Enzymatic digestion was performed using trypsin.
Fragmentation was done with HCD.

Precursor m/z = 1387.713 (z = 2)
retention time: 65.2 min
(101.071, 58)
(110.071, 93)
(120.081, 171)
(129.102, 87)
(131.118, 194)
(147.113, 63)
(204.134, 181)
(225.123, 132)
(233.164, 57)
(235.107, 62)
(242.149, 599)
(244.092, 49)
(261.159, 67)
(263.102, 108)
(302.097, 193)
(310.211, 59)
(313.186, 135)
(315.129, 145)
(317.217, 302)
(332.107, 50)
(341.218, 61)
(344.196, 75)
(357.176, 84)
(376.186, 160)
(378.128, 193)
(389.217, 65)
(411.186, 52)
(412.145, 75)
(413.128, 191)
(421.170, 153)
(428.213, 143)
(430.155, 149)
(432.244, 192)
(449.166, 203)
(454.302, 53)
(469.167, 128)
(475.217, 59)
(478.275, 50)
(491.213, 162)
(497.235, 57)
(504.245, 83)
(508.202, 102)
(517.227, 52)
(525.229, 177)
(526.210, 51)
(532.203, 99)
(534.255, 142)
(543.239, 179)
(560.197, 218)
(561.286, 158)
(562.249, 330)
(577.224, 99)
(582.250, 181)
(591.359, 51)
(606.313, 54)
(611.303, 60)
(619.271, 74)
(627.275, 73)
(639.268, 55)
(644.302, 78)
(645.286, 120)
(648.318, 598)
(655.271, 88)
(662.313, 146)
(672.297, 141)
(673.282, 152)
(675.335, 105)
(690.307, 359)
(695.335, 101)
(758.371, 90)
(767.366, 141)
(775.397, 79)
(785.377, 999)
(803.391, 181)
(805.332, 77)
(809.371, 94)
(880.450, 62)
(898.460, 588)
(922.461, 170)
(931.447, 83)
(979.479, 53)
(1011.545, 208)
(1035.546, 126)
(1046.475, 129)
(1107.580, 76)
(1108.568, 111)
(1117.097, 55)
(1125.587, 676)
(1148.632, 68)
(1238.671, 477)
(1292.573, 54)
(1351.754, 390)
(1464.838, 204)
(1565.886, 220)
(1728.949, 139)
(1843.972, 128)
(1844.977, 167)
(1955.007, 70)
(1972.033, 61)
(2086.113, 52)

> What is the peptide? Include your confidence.
LQADDFLQDYTLLINILHSEDLGK
Posterior probability: 99%

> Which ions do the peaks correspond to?
* 101.071 = Q immonium
* 110.071 = H immonium
* 120.081 = F immonium
* 129.102 = y1-H2O+
* 147.113 = y1+
* 204.134 = y2+
* 225.123 = b2-NH3+
* 233.164 = internal FL-CO
* 235.107 = internal DF-CO
* 242.149 = b2+
* 244.092 = internal QD
* 261.159 = internal FL
* 263.102 = internal DF
* 302.097 = internal ADD
* 313.186 = b3+
* 315.129 = internal QAD
* 317.217 = y3+
* 332.107 = internal SED
* 341.218 = internal LIN
* 357.176 = internal LQD
* 376.186 = internal DFL
* 378.128 = internal DDF
* 389.217 = internal FLQ
* 411.186 = b4-NH3+
* 428.213 = b4+
* 430.155 = internal QADD
* 432.244 = y4+
* 449.166 = internal ADDF
* 454.302 = internal LLIN
* 469.167 = internal HSED
* 478.275 = internal NILH
* 491.213 = internal DDFL
* 504.245 = internal DFLQ
* 508.202 = internal QDYT
* 525.229 = b5-H2O+
* 526.210 = b5-NH3+
* 543.239 = b5+
* 561.286 = y5+
* 648.318 = y6+
* 662.313 = a6+
* 672.297 = b6-H2O+
* 673.282 = b6-NH3+
* 690.307 = b6+
* 767.366 = y7-H2O+
* 775.397 = a7+
* 785.377 = y7+
* 803.391 = b7+
* 880.450 = y8-H2O+
* 898.460 = y8+
* 931.447 = b8+
* 1011.545 = y9+
* 1046.475 = b9+
* 1107.580 = b19++
* 1108.568 = y10-NH3+
* 1125.587 = y10+
* 1238.671 = y11+
* 1292.573 = b11-H2O+
* 1351.754 = y12+
* 1464.838 = y13+
* 1565.886 = y14+
* 1728.949 = y15+
* 1843.972 = y16+
* 1844.977 = y16+ isotope
* 1955.007 = y17-NH3+
* 1972.033 = y17+

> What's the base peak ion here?
m/z 785.377 is assigned as y7+, that is, the last 7 residues (HSEDLGK), charge 1+.

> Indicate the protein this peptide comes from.
SUMO-activating enzyme subunit 2 (UBA2, Q9UBT2), residues 517 to 540.

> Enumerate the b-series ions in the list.
b2, b3, b4, b5, b6, b7, b8, b9 and b19.

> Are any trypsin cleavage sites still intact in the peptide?
None present.